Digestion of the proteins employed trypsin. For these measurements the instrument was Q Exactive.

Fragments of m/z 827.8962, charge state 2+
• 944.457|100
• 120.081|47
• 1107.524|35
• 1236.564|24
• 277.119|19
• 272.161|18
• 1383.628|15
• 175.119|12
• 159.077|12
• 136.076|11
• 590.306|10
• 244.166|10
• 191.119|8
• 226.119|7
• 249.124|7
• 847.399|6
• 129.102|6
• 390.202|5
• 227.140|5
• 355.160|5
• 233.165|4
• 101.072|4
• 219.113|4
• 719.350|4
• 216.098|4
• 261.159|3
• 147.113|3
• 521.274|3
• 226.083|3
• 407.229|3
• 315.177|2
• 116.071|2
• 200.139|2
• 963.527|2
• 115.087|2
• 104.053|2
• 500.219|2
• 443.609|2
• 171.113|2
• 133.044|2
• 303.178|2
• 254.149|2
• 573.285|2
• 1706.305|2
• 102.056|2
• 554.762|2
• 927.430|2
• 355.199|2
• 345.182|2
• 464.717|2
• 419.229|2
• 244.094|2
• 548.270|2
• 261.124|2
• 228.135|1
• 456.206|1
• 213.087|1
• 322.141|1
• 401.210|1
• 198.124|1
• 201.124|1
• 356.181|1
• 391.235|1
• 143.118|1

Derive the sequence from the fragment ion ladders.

The precursor appears at m/z 827.8962 with charge 2+; its neutral mass is 1653.778 Da.

Reading from the C-terminal end, the y series starts at water plus a proton (19.018):
y1 175.119: +156.101 = R
y2 303.178: +128.059 = Q
y4 590.306: +287.128 = a gap that fits M + R, or T + W (order open)
y5 719.350: +129.044 = E
y6 847.399: +128.049 = Q
y7 944.457: +97.058 = P
y8 1107.524: +163.067 = Y
y9 1236.564: +129.040 = E
y10 1383.628: +147.064 = F
What remains between the final y ion and the whole peptide (MH+)? 271.16 = residues not identified by this step

b ladder, starting at 1.007 for a proton, read from the N-terminus:
b2 159.077: +158.070 = a gap that fits A + S, or G + T (order open)
b3 272.161: +113.084 = L/I
b4 419.229: +147.068 = F
b5 548.270: +129.041 = E

Sequence with mass gaps: [158.070]LFEYPQE[287.128]QR. Any L could be I.

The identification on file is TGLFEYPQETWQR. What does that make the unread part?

TG accounts for the 158.070 gap (calc. 158.069).
TW accounts for the 287.128 gap (calc. 287.127).
The whole peptide comes to 1653.779 Da, against 1653.778 measured.

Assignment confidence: 0.99
Marked peaks: 101.072 [Q immonium] | 102.056 [E immonium] | 120.081 [F immonium] | 136.076 [Y immonium] | 143.118 [internal-GL-CO] | 159.077 [b2] | 171.113 [internal-GL] | 175.119 [y1] | 198.124 [internal-PQ-CO] | 226.119 [internal-PQ] | 233.165 [internal-LF-CO] | 244.166 [a3] | 249.124 [internal-FE-CO] | 254.149 [b3-H2O] | 261.124 [internal-YP] | 261.159 [internal-LF] | 272.161 [b3] | 277.119 [internal-FE] | 303.178 [y2] | 355.160 [internal-PQE] | 390.202 [internal-LFE] | 391.235 [a4] | 419.229 [b4] | 456.206 [internal-PQET] | 548.270 [b5] | 573.285 [y4-NH3] | 590.306 [y4] | 719.350 [y5] | 847.399 [y6] | 927.430 [y7-NH3] | 944.457 [y7] | 1107.524 [y8] | 1236.564 [y9] | 1383.628 [y10]